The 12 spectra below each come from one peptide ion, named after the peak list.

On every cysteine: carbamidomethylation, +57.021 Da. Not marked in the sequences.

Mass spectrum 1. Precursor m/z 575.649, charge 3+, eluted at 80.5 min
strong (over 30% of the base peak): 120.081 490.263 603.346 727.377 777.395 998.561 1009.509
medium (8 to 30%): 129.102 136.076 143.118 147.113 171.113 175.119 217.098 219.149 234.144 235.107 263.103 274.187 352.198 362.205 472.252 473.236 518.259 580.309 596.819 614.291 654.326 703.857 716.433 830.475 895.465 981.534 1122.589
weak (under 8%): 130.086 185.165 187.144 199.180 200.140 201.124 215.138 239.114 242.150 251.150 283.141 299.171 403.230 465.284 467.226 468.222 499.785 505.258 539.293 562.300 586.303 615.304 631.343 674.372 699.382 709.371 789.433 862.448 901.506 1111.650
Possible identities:
- FN[Deamidated]LTHLPANLLQGASK: 0.99
PTMs: deamidation on N2
Molecular formula: C78H125N21O23
Calculated mass: 1723.9257 Da
Taxon: Homo sapiens
Interpreted peaks:
120.081: imm F
603.346: y6+
727.377: b6+
998.561: y10+
490.263: y5+
1009.509: b9+
473.236: y5-NH3+
129.102: y1-H2O+
362.205: y4+
352.198: int. LTH
263.103: b2+
235.107: a2+
716.433: y7+
830.475: y8+
981.534: y10-NH3+
614.291: b5+
895.465: b8+
234.144: y2+
147.113: y1+
1122.589: b10+
472.252: y5-H2O+
215.138: int. LT
465.284: int. LTHL
251.150: int. HL
283.141: int. PAN
699.382: a6+
467.226: int. N[Deamidated]LTH
239.114: int. TH
901.506: y9+
499.785: y10++
1111.650: y11+
709.371: b6-H2O+
187.144: int. LT-CO
505.258: b9++
789.433: y15++
242.150: int. LQ
130.086: y1-NH3+
299.171: int. ANL

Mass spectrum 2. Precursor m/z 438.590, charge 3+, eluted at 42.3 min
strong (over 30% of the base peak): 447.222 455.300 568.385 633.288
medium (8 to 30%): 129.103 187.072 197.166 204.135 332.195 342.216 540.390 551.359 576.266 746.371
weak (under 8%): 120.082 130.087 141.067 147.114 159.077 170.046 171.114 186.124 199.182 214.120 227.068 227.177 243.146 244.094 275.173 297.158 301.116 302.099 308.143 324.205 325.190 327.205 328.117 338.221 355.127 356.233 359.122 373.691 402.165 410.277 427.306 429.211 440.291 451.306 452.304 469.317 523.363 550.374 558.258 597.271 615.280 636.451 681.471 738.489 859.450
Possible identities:
- KNVLLLGEDGAGK: 0.99
PTMs: none
Molecular formula: C57H100N16O19
Calculated mass: 1312.7351 Da
Taxon: Homo sapiens
Interpreted peaks:
633.288: y7+
568.385: b5+
455.300: b4+
447.222: y5+
332.195: y4+
746.371: y8+
204.135: y2+
576.266: y6+
187.072: int. GE
540.390: a5+
342.216: b3+
551.359: b5-NH3+
129.103: y1-H2O+
327.205: int. NVL
615.280: y7-H2O+
681.471: b6+
275.173: y3+
243.146: b2+
558.258: y6-H2O+
159.077: int. GE-CO
186.124: y2-H2O+
373.691: y8++
147.114: y1+
738.489: b7+
324.205: b3-H2O+
325.190: b3-NH3+
171.114: int. LG
244.094: int. DGA
214.120: int. NV
302.099: int. GED
427.306: a4+
440.291: int. NVLL
199.182: int. LL-CO
227.177: int. LL
550.374: b5-H2O+
429.211: y5-H2O+
130.087: y1-NH3+
308.143: y7-H2O++
859.450: y9+
359.122: int. GEDG
301.116: int. DGAG

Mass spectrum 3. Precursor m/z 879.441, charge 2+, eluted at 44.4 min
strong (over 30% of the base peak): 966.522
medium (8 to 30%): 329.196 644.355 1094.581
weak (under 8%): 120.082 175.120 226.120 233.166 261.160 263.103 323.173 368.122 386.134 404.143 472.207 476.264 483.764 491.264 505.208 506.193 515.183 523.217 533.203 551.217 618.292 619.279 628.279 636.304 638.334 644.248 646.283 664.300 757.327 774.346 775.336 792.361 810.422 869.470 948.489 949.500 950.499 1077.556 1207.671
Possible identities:
- SGGSDFLQPPQPAFPGR: 0.99
PTMs: none
Molecular formula: C79H116N22O24
Calculated mass: 1756.8533 Da
Taxon: Homo sapiens
Interpreted peaks:
966.522: y9+
329.196: y3+
644.355: y6+
1094.581: y10+
869.470: y8+
533.203: b6-H2O+
386.134: b5-H2O+
664.300: b7+
404.143: b5+
483.764: y9++
1207.671: y11+
792.361: b8+
551.217: b6+
1077.556: y10-NH3+
646.283: b7-H2O+
638.334: int. PPQPAF
774.346: b8-H2O+
323.173: int. QPP
636.304: a7+
476.264: y4+
775.336: b8-NH3+
950.499: y9-NH3+ M+1
120.082: imm F
949.500: y9-NH3+
523.217: a6+
175.120: y1+
263.103: int. DF
226.120: int. QP
491.264: int. PPQPA
261.160: int. FL
233.166: int. FL-CO

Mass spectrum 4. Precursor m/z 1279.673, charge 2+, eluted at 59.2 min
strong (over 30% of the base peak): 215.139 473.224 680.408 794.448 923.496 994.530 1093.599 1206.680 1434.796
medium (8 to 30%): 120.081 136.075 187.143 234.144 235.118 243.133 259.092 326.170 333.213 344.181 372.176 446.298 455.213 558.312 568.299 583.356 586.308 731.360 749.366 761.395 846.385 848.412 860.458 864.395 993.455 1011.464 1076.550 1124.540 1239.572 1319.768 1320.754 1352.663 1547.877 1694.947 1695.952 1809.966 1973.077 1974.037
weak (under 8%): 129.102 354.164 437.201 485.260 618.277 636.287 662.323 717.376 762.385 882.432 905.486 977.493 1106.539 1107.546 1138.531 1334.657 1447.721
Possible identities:
- TLEEIYDFLDLLVAENPHLVSK: 0.99
PTMs: none
Molecular formula: C118H184N26O37
Calculated mass: 2557.3316 Da
Taxon: Homo sapiens
Interpreted peaks:
994.530: y9+
473.224: b4+
1093.599: y10+
680.408: y6+
1206.680: y11+
1434.796: y13+
794.448: y7+
215.139: b2+
923.496: y8+
344.181: b3+
1319.768: y12+
586.308: b5+
372.176: int. LEE
259.092: int. EE
1547.877: y14+
187.143: a2+
333.213: y3+
1809.966: y16+
234.144: y2+
1011.464: b8+
1695.952: y15+ M+1
455.213: b4-H2O+
864.395: b7+
1239.572: b10+
568.299: b5-H2O+
1352.663: b11+
558.312: a5+
446.298: y4+
1694.947: y15+
993.455: b8-H2O+
749.366: b6+
243.133: int. LE
583.356: y5+
731.360: b6-H2O+
1124.540: b9+
235.118: int. PH
136.075: imm Y
326.170: b3-H2O+
120.081: imm F
846.385: b7-H2O+
129.102: y1-H2O+
905.486: y16++
1107.546: b9-H2O+ M+1
1106.539: b9-H2O+
1334.657: b11-H2O+
354.164: int. LEE-H2O
485.260: int. LEEI
977.493: y9-NH3+
1447.721: b12-H2O+

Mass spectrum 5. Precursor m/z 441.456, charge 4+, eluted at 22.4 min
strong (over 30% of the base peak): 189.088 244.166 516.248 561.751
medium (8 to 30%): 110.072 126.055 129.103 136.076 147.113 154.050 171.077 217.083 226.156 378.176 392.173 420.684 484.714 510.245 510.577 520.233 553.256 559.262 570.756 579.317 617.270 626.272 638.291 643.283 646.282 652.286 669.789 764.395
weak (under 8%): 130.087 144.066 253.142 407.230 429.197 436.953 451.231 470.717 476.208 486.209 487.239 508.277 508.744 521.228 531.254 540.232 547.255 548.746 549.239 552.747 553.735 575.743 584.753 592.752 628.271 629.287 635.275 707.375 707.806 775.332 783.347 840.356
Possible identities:
- SESTRGEDHGQATYPK: 0.99
PTMs: none
Molecular formula: C72H111N23O29
Calculated mass: 1761.7918 Da
Taxon: Homo sapiens
Interpreted peaks:
516.248: y14+++
189.088: a2+
244.166: y2+
136.076: imm Y
217.083: b2+
559.262: y15+++
764.395: y7+
226.156: y2-H2O+
129.103: y1-H2O+
110.072: imm H
579.317: y5+
147.113: y1+
669.789: b13-H2O++
407.230: y3+
451.231: y8++
487.239: y13+++
707.375: y6+
628.271: b12++
592.752: b11++
130.087: y1-NH3+
508.744: y9++
436.953: p-H2O++++
508.277: y4+

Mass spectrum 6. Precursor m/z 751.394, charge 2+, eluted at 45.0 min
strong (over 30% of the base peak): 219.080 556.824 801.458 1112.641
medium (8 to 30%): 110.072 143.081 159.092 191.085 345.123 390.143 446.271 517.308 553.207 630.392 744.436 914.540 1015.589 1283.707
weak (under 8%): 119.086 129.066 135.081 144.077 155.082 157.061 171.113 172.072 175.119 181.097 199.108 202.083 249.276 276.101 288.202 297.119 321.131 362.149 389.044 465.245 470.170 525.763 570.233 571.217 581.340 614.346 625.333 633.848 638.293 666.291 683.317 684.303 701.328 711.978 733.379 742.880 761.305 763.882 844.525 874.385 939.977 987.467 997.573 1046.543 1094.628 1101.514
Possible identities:
- SMGNPTLGNLASAIR: 0.99
PTMs: none
Molecular formula: C62H108N20O21S
Calculated mass: 1500.7719 Da
Taxon: Homo sapiens
Interpreted peaks:
1112.641: y11+
801.458: y8+
556.824: y11++
219.080: b2+
191.085: a2+
914.540: y9+
390.143: b4+
1015.589: y10+
1283.707: y13+
446.271: y4+
517.308: y5+
630.392: y6+
744.436: y7+
276.101: b3+
175.119: y1+
571.217: b6-NH3+
470.170: b5-NH3+
742.880: p-NH3++
1094.628: y11-H2O+
199.108: int. PT
362.149: a4+
683.317: b7-H2O+
181.097: int. PT-H2O
171.113: int. LG
684.303: b7-NH3+
701.328: b7+
997.573: y10-H2O+
570.233: b6-H2O+
144.077: int. GN-CO
633.848: y13-NH3++
172.072: int. GN
288.202: y2+

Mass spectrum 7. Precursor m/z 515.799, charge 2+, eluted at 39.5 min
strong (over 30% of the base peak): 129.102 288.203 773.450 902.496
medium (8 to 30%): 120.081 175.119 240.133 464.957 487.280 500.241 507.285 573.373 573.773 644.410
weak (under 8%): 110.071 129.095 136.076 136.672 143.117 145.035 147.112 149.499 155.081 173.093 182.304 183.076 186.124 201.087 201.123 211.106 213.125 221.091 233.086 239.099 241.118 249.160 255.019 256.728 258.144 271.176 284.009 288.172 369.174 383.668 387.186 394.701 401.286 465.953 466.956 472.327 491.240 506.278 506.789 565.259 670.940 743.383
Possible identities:
- KEEATALLR: 0.99
PTMs: none
Molecular formula: C44H79N13O15
Calculated mass: 1029.5819 Da
Taxon: Homo sapiens
Interpreted peaks:
288.203: y2+
902.496: y8+
773.450: y7+
175.119: y1+
507.285: p-NH3++
644.410: y6+
573.373: y5+
240.133: b2-H2O+
271.176: y2-NH3+
506.789: p-H2O++
369.174: b3-H2O+
743.383: b7+
472.327: y4+
258.144: b2+
387.186: b3+
183.076: int. EA-H2O
241.118: b2-NH3+
401.286: y3+
201.087: int. EA
173.093: int. AT
155.081: int. AT-H2O

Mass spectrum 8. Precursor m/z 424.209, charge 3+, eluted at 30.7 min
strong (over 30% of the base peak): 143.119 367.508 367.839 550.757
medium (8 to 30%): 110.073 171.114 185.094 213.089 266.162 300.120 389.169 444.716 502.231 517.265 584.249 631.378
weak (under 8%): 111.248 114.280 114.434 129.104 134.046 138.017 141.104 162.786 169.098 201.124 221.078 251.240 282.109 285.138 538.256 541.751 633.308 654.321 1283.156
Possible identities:
- GLPDSFHKPASD: 0.99
PTMs: none
Molecular formula: C56H83N15O19
Calculated mass: 1269.5990 Da
Taxon: Homo sapiens
Interpreted peaks:
143.119: a2+
550.757: y10++
367.508: y10+++
213.089: int. PD
266.162: int. HK
110.073: imm H
389.169: y4+
185.094: int. PD-CO
444.716: y8++
502.231: y9++
171.114: b2+
300.120: int. PDS
584.249: int. PDSFH
517.265: y5+
541.751: y10-H2O++
282.109: int. PDS-H2O
169.098: int. PA
654.321: y6+
285.138: int. FH
221.078: y2+
134.046: y1+
141.104: int. PA-CO

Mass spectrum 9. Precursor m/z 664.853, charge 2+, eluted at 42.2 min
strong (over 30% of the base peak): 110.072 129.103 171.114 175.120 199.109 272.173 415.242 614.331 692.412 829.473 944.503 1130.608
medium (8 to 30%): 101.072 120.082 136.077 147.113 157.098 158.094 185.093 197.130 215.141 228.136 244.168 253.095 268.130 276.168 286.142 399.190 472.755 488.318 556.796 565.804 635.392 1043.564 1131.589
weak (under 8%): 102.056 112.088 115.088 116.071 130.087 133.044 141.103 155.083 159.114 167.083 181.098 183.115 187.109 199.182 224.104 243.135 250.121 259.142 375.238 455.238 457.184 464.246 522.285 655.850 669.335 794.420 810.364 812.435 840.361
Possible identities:
- TPSVDHGFLVTR: 0.99
PTMs: none
Molecular formula: C59H93N17O18
Calculated mass: 1327.6884 Da
Taxon: Homo sapiens
Interpreted peaks:
692.412: y6+
829.473: y7+
944.503: y8+
175.120: y1+
110.072: imm H
199.109: b2+
171.114: a2+
415.242: y7++
614.331: y11++
1130.608: y10+
268.130: b3-H2O+
1043.564: y9+
399.190: int. PSVD
556.796: y10-H2O++
253.095: int. DH
185.093: int. PS
635.392: y5+
157.098: int. PS-CO
286.142: b3+
565.804: y10++
120.082: imm F
158.094: y1-NH3+
472.755: y8++
276.168: y2+
488.318: y4+
167.083: int. PS-H2O
187.109: int. SV
159.114: int. SV-CO
259.142: y2-NH3+
655.850: p-H2O++
522.285: y9++
112.088: imm R-NH3
181.098: b2-H2O+
375.238: y3+
457.184: int. DHGF
464.246: y8-NH3++

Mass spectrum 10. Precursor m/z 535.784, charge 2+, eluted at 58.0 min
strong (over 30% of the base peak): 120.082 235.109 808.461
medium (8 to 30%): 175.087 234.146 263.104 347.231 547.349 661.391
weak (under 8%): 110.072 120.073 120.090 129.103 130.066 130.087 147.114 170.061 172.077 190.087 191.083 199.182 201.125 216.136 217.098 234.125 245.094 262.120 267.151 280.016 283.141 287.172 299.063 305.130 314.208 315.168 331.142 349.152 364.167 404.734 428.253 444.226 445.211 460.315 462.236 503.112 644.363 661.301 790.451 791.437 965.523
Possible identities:
- N[Deamidated]FFNSLLSK: 0.99
PTMs: deamidation on N1
Molecular formula: C50H75N11O15
Calculated mass: 1069.5444 Da
Taxon: Homo sapiens
Interpreted peaks:
235.109: a2+
808.461: y7+
120.082: imm F
661.391: y6+
263.104: b2+
547.349: y5+
234.146: y2+
347.231: y3+
315.168: int. NSL
147.114: y1+
791.437: y7-NH3+
644.363: y6-NH3+
349.152: int. FNS
262.120: int. FN
460.315: y4+
462.236: int. FNSL
331.142: int. FNS-H2O
216.136: y2-H2O+
245.094: b2-H2O+
129.103: y1-H2O+
314.208: int. SLL
201.125: int. SL
790.451: y7-H2O+
428.253: int. NSLL
234.125: int. FN-CO
130.087: y1-NH3+
404.734: y7++

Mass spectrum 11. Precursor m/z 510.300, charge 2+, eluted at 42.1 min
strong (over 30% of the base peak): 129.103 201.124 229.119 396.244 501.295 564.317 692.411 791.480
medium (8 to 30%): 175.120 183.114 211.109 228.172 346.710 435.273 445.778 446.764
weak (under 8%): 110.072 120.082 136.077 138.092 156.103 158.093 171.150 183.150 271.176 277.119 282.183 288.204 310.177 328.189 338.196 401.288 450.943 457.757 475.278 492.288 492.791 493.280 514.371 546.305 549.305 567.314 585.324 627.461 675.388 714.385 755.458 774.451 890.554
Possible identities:
- EVVKEFLR: 0.99
PTMs: none
Molecular formula: C47H78N12O13
Calculated mass: 1018.5811 Da
Taxon: Homo sapiens
Interpreted peaks:
501.295: p-H2O++
564.317: y4+
692.411: y5+
791.480: y6+
201.124: a2+
396.244: y6++
229.119: b2+
435.273: y3+
346.710: y5++
175.120: y1+
228.172: int. VK
211.109: b2-H2O+
445.778: y7++
338.196: y5-NH3++
288.204: y2+
567.314: b5-H2O+
546.305: y4-H2O+
675.388: y5-NH3+
158.093: y1-NH3+
271.176: y2-NH3+
310.177: b3-H2O+
328.189: b3+
120.082: imm F
714.385: b6-H2O+
277.119: int. EF
774.451: y6-NH3+
890.554: y7+
585.324: b5+

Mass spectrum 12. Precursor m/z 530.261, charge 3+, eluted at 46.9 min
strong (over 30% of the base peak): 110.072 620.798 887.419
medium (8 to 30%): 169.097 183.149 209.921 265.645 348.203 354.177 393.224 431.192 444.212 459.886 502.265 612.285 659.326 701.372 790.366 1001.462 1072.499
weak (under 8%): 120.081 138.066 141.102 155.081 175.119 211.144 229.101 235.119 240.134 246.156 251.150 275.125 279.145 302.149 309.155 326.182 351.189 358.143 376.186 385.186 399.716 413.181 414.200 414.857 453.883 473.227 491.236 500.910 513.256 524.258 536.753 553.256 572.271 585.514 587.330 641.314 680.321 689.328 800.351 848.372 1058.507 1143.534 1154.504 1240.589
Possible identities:
- PLHPAANPMEHFAR at M+1: 0.90
PTMs: none
Molecular formula: C71H106N22O18S
Calculated mass: 1586.7776 Da
Taxon: Homo sapiens
Interpreted peaks:
110.072: imm H
620.798: y11++
887.419: y7+
659.326: y5+
348.203: b3+
701.372: b7+
459.886: y12+++
444.212: y7++
354.177: int. PAAN
393.224: y3+
169.097: int. PA
183.149: a2+
612.285: y11-NH3++
790.366: y6+
1072.499: y9+
1001.462: y8+
265.645: y4++
251.150: int. LH
175.119: y1+
240.134: int. PAA
399.716: b8++
680.321: y12-H2O++
141.102: int. PA-CO
235.119: int. HP
572.271: y10++
689.328: y12++
536.753: y9++
351.189: b7++
1143.534: y10+
414.200: y11+++
513.256: y4-NH3+
587.330: b6+
211.144: b2+
641.314: y5-H2O+
246.156: y2+
1240.589: y11+
1058.507: b10+
120.081: imm F
524.258: p-NH3+++
358.143: int. PME
229.101: int. PM

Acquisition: The sample derives from Homo sapiens. Tandem mass spectra were obtained by HCD.